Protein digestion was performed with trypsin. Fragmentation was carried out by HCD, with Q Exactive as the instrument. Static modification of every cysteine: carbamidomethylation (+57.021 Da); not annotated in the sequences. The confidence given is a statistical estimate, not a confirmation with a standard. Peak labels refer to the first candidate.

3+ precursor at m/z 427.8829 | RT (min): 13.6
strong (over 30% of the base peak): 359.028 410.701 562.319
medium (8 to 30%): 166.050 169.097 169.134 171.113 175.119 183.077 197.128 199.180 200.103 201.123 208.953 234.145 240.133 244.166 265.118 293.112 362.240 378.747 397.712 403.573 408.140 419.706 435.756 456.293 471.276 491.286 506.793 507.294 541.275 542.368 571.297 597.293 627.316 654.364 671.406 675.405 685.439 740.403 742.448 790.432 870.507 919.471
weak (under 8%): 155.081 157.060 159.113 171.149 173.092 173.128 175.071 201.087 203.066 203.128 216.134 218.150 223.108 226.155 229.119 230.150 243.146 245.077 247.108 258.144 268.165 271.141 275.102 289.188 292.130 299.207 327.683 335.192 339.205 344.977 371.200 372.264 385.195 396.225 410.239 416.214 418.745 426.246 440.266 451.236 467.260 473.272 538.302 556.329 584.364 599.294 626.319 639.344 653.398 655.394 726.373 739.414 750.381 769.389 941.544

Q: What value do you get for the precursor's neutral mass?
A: (m/z − 1.00728) × 3 = 1280.627 Da.

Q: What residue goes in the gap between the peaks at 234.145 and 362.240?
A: It works out to 128.095, which fits lysine (K) (residue mass 128.095).

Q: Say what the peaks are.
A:
183.077 → b2-NH3
200.103 → b2
216.134 → y2-H2O
234.145 → y2
362.240 → y3
451.236 → y8-H2O++
473.272 → y4-H2O
491.286 → y4
562.319 → y5
597.293 → y10-NH3++
675.405 → y6
790.432 → y7
919.471 → y8

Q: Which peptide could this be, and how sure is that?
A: AQYEDIAQ[+0.9840]KSK (99%)

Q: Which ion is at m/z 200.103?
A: mz=200.103; ion=b2; description=the first 2 residues (AQ), charge 1+

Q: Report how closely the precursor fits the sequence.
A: The theoretical value, m/z 427.8822, yields a relative error of +1.6 ppm.